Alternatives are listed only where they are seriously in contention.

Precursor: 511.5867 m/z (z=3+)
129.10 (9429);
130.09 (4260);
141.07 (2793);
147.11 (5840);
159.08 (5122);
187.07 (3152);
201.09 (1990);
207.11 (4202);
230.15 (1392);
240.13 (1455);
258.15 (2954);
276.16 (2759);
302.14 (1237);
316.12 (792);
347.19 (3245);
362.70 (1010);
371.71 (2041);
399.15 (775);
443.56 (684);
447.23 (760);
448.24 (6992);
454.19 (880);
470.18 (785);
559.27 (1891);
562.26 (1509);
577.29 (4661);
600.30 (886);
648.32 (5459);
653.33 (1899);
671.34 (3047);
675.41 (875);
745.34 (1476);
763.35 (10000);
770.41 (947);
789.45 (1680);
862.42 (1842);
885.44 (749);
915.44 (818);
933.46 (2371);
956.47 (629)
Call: GET(-h2o)TTKAVDAETAEK
Match probability: 0.30
Could also be: GETT(-h2o)TKAVDAETAEK (prob. 0.30); GETTT(-h2o)KAVDAETAEK (prob. 0.30)
The peaks do not settle the modification site.
Assigned peaks (first sequence):
y1-H2O: 129.10
y1-NH3: 130.09
y1: 147.11
a2: 159.08
b2: 187.07
internal AE: 201.09
internal TK: 230.15
y2-H2O: 258.15
y2: 276.16
internal AET: 302.14
internal DAE: 316.12
y3: 347.19
y4: 448.24
b5-H2O: 454.19
y5-H2O: 559.27
y5: 577.29
b6: 600.30
y6: 648.32
b7-H2O: 653.33
b7: 671.34
y7-H2O: 745.34
y7: 763.35
b8: 770.41
y8: 862.42
b9: 885.44
y9-H2O: 915.44
y9: 933.46
b10: 956.47

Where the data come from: The sample analysed here came from Plasmodium falciparum 3D7. The sample: strain: 3D7. Protein cleavage by trypsin. Peptides were fragmented with HCD and the spectra were recorded on Q Exactive HF-X.